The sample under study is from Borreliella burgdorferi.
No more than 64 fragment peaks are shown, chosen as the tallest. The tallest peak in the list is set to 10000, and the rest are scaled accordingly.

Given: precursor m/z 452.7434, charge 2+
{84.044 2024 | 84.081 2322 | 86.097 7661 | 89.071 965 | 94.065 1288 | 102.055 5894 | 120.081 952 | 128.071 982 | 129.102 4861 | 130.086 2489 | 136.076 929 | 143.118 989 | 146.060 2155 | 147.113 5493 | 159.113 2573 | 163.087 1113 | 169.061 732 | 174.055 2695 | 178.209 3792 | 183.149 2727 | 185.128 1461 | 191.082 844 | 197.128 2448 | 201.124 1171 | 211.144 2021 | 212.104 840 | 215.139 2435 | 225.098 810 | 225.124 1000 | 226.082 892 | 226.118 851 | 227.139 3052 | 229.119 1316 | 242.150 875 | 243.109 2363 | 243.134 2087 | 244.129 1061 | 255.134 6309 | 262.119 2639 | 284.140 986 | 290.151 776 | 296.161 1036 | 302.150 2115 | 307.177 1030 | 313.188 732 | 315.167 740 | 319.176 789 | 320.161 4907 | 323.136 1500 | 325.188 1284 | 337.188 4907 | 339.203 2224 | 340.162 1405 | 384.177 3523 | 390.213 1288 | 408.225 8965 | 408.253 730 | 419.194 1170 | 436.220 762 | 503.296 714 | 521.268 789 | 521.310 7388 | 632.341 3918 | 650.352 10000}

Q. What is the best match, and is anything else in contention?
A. [Acetyl]-NLNLFNK (probable)

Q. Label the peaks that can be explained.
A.
y(1) +K: 147.11
y(3) +FN: 408.23
y(4) +L: 521.31
b(3) +[Acetyl]-NLN: 384.18
y(1)-H2O: 129.10
y(1)-NH3: 130.09
y(2)-NH3: 244.13
y(3)-H2O: 390.21
y(4)-H2O: 503.30
a(2): 242.15
immonium K-NH3: 84.08
immonium L/I: 86.10
immonium F: 120.08

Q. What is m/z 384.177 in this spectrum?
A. Peak at m/z 384.177, assigned b(3): the first 3 residues (NLN), charge 1+.

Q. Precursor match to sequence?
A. The calculated m/z equals 452.7480; accordingly, the error equals -10.1 ppm.

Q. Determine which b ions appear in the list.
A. b3.